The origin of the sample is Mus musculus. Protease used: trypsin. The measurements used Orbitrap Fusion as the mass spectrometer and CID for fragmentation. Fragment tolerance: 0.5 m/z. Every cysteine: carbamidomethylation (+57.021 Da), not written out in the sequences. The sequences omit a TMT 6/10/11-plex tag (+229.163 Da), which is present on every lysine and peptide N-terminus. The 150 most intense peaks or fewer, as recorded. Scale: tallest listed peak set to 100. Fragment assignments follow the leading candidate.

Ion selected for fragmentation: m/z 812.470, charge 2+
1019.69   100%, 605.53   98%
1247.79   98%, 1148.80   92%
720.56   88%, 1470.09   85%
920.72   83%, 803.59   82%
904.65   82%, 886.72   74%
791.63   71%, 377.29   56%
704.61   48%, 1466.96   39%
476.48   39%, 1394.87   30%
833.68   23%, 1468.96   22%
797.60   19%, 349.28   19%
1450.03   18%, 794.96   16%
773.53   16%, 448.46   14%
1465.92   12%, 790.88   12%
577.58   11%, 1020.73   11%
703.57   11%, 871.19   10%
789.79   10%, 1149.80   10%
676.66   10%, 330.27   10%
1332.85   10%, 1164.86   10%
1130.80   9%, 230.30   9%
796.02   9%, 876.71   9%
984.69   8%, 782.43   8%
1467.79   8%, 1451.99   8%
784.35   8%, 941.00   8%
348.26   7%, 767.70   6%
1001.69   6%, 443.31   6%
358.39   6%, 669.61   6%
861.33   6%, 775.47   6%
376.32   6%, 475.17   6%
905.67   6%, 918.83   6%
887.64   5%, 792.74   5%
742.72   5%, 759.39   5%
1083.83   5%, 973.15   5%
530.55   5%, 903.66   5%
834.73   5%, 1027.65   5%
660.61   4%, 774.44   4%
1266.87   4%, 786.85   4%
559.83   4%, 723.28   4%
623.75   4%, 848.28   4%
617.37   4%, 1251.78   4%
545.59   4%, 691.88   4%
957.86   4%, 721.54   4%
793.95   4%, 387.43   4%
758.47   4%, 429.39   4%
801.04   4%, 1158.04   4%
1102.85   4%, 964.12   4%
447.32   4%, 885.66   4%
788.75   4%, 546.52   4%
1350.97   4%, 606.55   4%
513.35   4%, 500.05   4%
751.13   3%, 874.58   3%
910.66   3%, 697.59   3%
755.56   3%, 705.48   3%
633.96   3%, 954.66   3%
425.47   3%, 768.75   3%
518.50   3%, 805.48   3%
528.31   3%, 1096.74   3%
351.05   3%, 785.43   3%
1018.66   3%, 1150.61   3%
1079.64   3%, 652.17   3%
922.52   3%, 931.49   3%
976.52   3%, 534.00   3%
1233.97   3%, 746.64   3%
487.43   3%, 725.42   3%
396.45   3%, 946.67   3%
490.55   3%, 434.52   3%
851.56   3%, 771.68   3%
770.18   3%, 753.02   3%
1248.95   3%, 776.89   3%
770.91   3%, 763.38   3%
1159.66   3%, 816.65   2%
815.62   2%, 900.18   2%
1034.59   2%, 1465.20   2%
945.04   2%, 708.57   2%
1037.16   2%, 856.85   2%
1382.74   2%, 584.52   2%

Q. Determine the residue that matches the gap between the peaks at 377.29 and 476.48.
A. The gap amounts to 99.19; the matching residue is valine (V) at residue mass 99.07.

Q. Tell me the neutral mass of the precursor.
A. The m/z less the proton mass (1.00728), all multiplied by 2, is 1622.925 Da.

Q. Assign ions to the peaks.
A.
720.56: y6
833.68: y7
920.72: y8
1019.69: y9
1148.80: y10
1247.79: y11
377.29: b1
476.48: b2
605.53: b3
704.61: b4
791.63: b5
904.65: b6
1164.86: b8
1251.78: b9
1350.97: b10
1450.03: b11
703.57: y6-NH3
815.62: y7-H2O
816.65: y7-NH3
903.66: y8-NH3
1130.80: y10-H2O
773.53: b5-H2O
886.72: b6-H2O
1332.85: b10-H2O
349.28: a1
448.46: a2
577.58: a3
676.66: a4
876.71: a6
803.59: precursor-H2O 2+
705.48: b4 M+1
721.54: y6 M+1
774.44: b5-H2O M+1
792.74: b5 M+1
834.73: y7 M+1
887.64: b6-H2O M+1
905.67: b6 M+1
1020.73: y9 M+1
1149.80: y10 M+1
1248.95: y11 M+1

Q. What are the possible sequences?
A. FVEVSLPYSVVR
Probability correct: 99%
Lower-ranked matches: none in contention

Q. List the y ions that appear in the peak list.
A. y6, y7, y8, y9, y10 and y11.

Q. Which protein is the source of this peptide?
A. Murinoglobulin-1 (Mug1, P28665), residues 795 to 806; the same sequence is also encoded elsewhere (other genes: 2).

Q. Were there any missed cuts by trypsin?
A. There are none.

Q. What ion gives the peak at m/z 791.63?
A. The m/z 791.63 peak is b5, meaning the first 5 residues (FVEVS), charge 1+.